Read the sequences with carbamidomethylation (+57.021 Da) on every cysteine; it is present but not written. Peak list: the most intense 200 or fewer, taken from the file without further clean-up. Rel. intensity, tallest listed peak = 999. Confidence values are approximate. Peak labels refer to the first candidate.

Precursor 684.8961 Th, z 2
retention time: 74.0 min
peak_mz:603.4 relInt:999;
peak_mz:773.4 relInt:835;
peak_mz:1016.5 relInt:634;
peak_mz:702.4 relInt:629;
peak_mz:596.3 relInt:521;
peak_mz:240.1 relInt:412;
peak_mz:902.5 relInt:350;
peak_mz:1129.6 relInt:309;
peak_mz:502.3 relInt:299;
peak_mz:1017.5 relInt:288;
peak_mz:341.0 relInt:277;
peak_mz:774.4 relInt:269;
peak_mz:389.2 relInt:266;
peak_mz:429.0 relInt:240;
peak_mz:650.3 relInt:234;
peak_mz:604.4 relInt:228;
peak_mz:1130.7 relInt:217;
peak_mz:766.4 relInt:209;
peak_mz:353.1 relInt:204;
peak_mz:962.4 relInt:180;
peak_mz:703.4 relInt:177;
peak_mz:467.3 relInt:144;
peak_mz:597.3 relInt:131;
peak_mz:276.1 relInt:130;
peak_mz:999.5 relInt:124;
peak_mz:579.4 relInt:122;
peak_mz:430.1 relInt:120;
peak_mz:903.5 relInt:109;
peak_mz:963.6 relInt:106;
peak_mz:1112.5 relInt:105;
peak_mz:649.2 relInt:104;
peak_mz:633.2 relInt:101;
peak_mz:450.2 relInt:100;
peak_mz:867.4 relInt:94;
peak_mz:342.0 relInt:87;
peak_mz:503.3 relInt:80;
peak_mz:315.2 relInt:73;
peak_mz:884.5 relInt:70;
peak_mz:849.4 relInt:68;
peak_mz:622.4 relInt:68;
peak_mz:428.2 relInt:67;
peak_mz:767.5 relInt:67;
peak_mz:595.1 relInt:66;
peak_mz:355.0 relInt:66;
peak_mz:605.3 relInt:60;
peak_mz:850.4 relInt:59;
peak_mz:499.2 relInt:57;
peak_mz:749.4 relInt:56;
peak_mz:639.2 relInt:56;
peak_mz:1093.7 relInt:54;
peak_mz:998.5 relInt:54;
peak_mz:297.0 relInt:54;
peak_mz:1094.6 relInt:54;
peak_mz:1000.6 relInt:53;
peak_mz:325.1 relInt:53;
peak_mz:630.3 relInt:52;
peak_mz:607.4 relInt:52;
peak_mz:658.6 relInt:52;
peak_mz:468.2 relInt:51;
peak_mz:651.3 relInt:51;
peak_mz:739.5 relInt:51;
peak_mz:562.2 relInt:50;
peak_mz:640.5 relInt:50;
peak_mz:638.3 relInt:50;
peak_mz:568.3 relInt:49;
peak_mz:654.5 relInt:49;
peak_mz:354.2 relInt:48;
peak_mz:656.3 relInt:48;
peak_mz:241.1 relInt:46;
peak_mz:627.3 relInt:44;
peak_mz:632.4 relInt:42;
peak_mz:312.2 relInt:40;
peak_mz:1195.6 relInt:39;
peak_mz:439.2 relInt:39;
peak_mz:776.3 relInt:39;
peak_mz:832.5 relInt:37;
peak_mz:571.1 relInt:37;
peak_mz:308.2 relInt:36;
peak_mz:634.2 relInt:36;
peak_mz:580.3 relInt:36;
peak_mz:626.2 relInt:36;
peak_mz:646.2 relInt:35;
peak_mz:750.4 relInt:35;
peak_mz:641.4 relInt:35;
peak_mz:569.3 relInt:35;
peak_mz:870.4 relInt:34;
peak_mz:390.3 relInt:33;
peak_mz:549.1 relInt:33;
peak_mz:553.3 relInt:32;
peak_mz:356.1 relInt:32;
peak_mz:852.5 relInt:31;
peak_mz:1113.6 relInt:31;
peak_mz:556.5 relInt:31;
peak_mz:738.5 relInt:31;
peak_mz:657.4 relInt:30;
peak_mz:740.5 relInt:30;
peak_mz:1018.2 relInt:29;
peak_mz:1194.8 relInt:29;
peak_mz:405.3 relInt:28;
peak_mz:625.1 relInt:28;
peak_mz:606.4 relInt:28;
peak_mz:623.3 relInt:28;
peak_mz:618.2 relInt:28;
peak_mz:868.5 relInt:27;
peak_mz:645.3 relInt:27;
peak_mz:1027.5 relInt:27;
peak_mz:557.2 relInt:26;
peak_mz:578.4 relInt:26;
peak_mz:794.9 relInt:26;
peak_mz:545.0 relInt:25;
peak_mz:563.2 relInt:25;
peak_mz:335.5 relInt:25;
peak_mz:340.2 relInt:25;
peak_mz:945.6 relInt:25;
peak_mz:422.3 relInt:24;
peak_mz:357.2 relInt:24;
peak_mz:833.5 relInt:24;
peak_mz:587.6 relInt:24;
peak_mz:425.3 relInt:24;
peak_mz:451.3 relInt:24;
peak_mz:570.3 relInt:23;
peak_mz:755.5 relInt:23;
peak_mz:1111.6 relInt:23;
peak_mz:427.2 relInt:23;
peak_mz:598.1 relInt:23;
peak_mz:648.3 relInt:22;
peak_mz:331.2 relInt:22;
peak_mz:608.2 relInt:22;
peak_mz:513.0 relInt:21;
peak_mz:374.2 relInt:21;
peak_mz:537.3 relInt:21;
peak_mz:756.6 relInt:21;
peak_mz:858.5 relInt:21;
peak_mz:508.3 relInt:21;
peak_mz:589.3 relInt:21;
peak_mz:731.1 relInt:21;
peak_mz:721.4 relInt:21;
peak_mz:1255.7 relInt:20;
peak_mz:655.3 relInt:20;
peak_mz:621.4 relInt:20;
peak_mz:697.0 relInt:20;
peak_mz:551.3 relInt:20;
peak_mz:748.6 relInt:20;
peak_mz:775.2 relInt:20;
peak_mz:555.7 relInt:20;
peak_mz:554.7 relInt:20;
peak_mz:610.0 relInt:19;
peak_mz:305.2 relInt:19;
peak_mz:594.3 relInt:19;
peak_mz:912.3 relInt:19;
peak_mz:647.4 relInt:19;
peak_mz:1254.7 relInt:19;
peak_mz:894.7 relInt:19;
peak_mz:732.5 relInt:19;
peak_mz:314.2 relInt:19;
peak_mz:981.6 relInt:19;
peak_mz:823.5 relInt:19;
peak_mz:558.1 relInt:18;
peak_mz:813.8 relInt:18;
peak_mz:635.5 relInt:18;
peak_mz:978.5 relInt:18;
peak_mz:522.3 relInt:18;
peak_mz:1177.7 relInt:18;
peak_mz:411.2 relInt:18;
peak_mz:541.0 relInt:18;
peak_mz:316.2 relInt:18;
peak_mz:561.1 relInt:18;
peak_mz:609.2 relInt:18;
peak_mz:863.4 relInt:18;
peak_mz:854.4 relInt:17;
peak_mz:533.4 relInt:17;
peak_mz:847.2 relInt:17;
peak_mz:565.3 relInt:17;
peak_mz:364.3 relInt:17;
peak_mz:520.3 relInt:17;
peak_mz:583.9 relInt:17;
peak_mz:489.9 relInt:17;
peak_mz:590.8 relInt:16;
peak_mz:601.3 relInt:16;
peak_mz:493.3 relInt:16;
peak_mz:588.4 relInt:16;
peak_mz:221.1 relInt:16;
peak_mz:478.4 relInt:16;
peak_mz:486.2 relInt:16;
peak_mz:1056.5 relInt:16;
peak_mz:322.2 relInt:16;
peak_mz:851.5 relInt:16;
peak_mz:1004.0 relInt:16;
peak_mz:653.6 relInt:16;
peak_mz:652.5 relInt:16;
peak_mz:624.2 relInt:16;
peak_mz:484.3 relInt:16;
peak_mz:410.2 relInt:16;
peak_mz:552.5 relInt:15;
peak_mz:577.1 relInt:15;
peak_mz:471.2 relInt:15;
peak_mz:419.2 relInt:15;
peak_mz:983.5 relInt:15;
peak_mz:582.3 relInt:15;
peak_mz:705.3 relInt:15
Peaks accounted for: 240.1 b2, 276.1 y2, 353.1 b3, 354.2 b3 iso1, 389.2 y3, 390.3 y3 iso1, 439.2 a4, 450.2 b4-17, 451.3 b4-17 iso1, 467.3 b4, 468.2 b4 iso1, 502.3 y4, 503.3 y4 iso1, 568.3 a5, 579.4 b5-17, 580.3 b5-17 iso1, 596.3 b5, 597.3 b5 iso1, 603.4 y5, 604.4 y5 iso1, 649.2 b6-18, 650.3 b6-17, 651.3 b6-17 iso1, 702.4 y6, 703.4 y6 iso1, 766.4 b7, 767.5 b7 iso1, 773.4 y7, 774.4 y7 iso1, 849.4 b8-18, 867.4 b8, 868.5 b8 iso1, 884.5 y8-18, 902.5 y8, 903.5 y8 iso1, 962.4 b9-18, 998.5 y9-18, 999.5 y9-17, 1000.6 y9-17 iso1, 1016.5 y9, 1017.5 y9 iso1, 1093.7 b10, 1112.5 y10-17, 1113.6 y10-17 iso1, 1129.6 y10, 1130.7 y10 iso1
Proposed peptide: [Delta:H(2)C(2)]-VNINEAVTLLTR
Certainty: 75%
Other candidates: -
Measured neutral mass: 1367.778 Da

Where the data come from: Derived from Trypanosoma cruzi Dm28c. Affinity-purified proteins were run into 4–12% NuPAGE gel, silver-stained, excised and digested in-gel with trypsin; peptides were analysed by nano LC-MS/MS on C18 with an Orbitrap (data-dependent CID). Recorded for this sample: strain: Dm28c; treatment: pull-down bait TcSub2. Protease: trypsin. The mass spectrometer was LTQ Orbitrap XL ETD. Low-resolution MS/MS; allow 0.5 m/z on fragment masses.